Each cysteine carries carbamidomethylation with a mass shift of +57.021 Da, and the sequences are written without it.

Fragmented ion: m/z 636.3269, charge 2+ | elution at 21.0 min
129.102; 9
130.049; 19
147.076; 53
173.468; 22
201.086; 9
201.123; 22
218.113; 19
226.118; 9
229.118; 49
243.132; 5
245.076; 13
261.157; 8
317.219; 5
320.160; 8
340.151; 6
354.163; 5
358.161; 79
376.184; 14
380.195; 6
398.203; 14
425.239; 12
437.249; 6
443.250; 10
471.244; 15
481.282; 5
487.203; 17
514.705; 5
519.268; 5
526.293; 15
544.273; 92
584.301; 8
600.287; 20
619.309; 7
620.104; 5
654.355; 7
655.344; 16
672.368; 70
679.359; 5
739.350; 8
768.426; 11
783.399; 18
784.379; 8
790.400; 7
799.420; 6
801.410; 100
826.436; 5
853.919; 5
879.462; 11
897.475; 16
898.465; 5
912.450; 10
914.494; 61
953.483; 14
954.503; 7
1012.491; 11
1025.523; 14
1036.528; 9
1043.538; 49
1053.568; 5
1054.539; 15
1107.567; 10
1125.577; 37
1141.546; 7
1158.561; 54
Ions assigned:
801.410: y7
544.273: y5
358.161: b3
672.368: y6
914.494: y8
1158.561: y10
147.076: y1
1043.538: y9
229.118: b2
1125.577: b10
201.123: a2
600.287: b5
130.049: y1-NH3
218.113: y2
783.399: y7-H2O
487.203: internal DELE
897.475: y8-NH3
655.344: y6-NH3
1054.539: b9
471.244: b4
398.203: internal PQTA
1025.523: y9-H2O
245.076: internal DE
1107.567: b10-H2O
443.250: a4
201.086: y2-NH3
226.118: internal PQ
1036.528: b9-H2O
784.379: y7-NH3
1141.546: y10-NH3
654.355: y6-H2O
340.151: b3-H2O
243.132: internal EL
Likeliest peptide: IDELEKPQTAQ 99%
Modifications: none
Calculated monoisotopic mass: 1270.6405 Da
From protein: Poly(A) binding protein Nab2 (nab2, B6K495)
Location: 75-85
Observed mass: 1270.639 Da
Order not fixed by the main ion series: P7-T9

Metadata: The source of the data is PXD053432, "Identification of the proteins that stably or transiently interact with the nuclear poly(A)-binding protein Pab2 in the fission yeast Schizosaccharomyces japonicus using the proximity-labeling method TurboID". Species of origin: Schizosaccharomyces japonicus. Sample conditions: material: vegetative cells; genotype: Pab2-TurboID fusion; treatment: bait: Pab2-TurboID proximity labeling; extract: streptavidin enrichment of biotinylated proteins. The proteins were cleaved with trypsin. Spectra from Orbitrap Fusion, fragmentation method HCD.